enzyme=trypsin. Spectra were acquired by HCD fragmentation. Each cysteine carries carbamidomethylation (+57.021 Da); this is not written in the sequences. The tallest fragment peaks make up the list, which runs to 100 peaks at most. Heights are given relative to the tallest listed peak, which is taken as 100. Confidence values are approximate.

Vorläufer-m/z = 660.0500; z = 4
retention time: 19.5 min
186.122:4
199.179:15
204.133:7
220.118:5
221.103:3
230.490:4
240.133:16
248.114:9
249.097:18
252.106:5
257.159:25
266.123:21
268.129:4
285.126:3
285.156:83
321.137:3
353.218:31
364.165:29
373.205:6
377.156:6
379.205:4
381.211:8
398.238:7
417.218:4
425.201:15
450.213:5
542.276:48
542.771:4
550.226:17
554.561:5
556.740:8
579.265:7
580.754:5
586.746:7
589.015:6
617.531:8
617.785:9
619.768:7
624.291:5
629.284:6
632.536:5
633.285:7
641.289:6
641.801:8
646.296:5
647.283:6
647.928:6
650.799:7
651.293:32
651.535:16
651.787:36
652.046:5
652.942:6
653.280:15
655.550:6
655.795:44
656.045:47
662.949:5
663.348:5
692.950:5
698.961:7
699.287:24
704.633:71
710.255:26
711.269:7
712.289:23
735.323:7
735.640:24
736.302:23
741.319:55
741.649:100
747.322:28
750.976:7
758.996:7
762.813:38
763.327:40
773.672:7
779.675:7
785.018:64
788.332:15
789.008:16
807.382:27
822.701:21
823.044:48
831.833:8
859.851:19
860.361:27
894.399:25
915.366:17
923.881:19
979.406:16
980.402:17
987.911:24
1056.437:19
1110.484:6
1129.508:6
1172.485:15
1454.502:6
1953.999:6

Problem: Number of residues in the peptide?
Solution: Its length is 23 residues.

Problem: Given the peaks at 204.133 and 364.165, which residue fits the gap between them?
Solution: Peak-to-peak difference 160.032; matches cysteine (C) with carbamidomethylation, residue mass 160.031.

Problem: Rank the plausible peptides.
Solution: GNLIQHQQGHTGERAYHCGECGK
Conf.: almost certain, 99%
Alternatives: none

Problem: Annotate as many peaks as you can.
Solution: y_2-H2O (186.122), y_2 (204.133), a_3 (257.159), b_3-NH3 (268.129), b_3 (285.156), y_3 (364.165), internal IQH (379.205), b_4-NH3 (381.211), b_4 (398.238), y_5 (550.226), y_14+++ (554.561), precursor-H2O++++ (655.550), precursor-NH3++++ (655.795), precursor-NH3++++ M+1 (656.045), b_6 (663.348), y_18+++ (704.633), y_6 (710.255), y_12++ (712.289), y_19+++ (747.322), y_13++ (762.813), y_20+++ (785.018), y_21+++ (822.701), y_15++ (859.851), y_16-NH3++ (915.366), y_16++ (923.881), y_17-NH3++ (979.406), y_17++ (987.911), y_18++ (1056.437)

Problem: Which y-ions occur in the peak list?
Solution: y2, y3, y5, y6, y12, y13, y14, y15, y16, y17, y18, y19, y20 and y21.

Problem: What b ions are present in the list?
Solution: b3, b4 and b6.